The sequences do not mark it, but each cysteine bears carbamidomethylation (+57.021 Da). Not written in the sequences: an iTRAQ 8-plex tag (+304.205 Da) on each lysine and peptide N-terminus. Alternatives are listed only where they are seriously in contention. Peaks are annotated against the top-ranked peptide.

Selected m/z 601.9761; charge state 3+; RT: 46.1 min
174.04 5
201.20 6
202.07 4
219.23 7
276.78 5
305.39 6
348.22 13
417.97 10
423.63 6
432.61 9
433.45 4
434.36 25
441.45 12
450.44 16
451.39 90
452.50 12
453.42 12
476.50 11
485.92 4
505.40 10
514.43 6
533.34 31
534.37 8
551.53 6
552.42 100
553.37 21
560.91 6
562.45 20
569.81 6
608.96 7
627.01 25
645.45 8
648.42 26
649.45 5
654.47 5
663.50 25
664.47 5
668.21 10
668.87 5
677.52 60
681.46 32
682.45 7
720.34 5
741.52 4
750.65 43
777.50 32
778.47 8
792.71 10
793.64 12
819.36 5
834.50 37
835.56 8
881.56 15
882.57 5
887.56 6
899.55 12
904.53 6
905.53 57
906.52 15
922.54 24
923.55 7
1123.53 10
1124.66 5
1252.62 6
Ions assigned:
mz,ion
552.42,y2
451.39,y1
677.52,b9^2+
905.53,b6
834.50,b5
681.46,y3
777.50,b4
533.34,b2
648.42,b3
663.50,y3-H2O
434.36,b1
627.01,b8^2+
553.37,y2 13C
562.45,b7^2+
450.44,y4^2+
881.56,y4-H2O
906.52,b6 13C
899.55,y4
452.50,y1 13C
505.40,a2
1123.53,b7
417.97,b5^2+
778.47,b4 13C
835.56,b5 13C
682.45,y3 13C
514.43,y6^2+
1252.62,b8
569.81,y7-H2O^2+
887.56,b6-H2O
1124.66,b7 13C
276.78,y2^2+
649.45,b3 13C
485.92,y5^2+
Matches:
* EVDEGAW[+31.9898]ETK - probable
Mods: dioxidation on W7 | Formula: C64[13C]14H122N18[15N]2O28 | Theoretical neutral mass: 1802.9148 Da | Share of listed intensity explained: 73% | Bond coverage: 9 of 9 | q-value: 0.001 | From protein: Protein LYRIC (Mtdh, Q9Z1W6) | Neutral mass: 1802.906 Da | Residues whose order the peaks leave open: none

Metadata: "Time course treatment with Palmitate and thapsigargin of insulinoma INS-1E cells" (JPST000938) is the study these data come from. Source species: Rattus rattus. Rat INS-1E insulinoma cells were treated with palmitate or thapsigargin over a time course (0, 4, 16, 24 h) in biological duplicate, each set labelled with iTRAQ 8-plex. The study maps the beta-cell proteome response to lipotoxicity and ER stress. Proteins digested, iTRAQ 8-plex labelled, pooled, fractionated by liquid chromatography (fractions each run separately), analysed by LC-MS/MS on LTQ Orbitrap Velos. The sample was digested using trypsin. MS2 spectra: CID, acquired on LTQ Orbitrap Velos. Fragment m/z values are accurate only to about 0.5.